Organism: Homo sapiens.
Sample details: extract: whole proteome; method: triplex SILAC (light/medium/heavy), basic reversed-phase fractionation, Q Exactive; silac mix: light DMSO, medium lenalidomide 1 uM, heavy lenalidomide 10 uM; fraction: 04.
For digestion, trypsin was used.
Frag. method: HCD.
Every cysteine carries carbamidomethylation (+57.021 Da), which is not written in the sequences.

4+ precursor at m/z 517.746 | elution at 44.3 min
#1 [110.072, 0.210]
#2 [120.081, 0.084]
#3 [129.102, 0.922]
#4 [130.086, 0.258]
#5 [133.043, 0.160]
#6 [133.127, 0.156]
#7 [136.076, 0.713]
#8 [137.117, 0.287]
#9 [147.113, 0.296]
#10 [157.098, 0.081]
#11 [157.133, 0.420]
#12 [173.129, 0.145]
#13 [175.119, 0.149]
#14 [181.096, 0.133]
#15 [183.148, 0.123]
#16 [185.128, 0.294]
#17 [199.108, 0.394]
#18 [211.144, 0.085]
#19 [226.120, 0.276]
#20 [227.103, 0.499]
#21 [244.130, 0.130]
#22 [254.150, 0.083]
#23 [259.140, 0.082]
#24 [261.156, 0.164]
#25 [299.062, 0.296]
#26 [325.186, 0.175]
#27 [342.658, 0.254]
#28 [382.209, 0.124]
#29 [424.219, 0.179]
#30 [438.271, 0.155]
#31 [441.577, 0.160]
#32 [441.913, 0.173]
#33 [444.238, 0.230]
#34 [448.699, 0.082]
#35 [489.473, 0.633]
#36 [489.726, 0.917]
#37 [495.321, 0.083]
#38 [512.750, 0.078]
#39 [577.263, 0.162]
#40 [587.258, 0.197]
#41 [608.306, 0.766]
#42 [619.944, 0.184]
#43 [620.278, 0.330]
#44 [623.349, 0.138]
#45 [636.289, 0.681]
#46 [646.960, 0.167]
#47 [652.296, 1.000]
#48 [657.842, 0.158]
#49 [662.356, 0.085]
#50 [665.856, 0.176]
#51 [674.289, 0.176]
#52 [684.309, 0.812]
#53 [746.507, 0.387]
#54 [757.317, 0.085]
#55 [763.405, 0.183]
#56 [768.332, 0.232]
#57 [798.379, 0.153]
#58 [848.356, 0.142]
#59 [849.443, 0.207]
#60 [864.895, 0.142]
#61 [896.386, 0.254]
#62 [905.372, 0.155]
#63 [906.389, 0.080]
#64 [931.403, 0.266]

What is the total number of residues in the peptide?
The peptide is 16 residues long.

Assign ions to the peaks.
| m/z | ion |
|---|---|
| 129.102 | y1-H2O |
| 130.086 | y1-NH3 |
| 133.043 | imm. C(cam) |
| 136.076 | imm. Y |
| 147.113 | y1 |
| 183.148 | a2 |
| 211.144 | b2 |
| 244.130 | y2-NH3 |
| 261.156 | y2 |
| 424.219 | y3 |
| 489.473 | y15 4+ |
| 489.726 | y15 4+ M+1 |
| 587.258 | internal-EWRD |
| 608.306 | y5 |
| 619.944 | y14 3+ |
| 620.278 | y14 3+ M+1 |
| 636.289 | y10 2+ |
| 652.296 | y15 3+ |
| 684.309 | internal-PEWRD |
| 768.332 | y6 |
| 864.895 | y13 2+ |
| 931.403 | y7 |

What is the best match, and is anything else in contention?
LPEWRDPDKYCPSYNK - 99%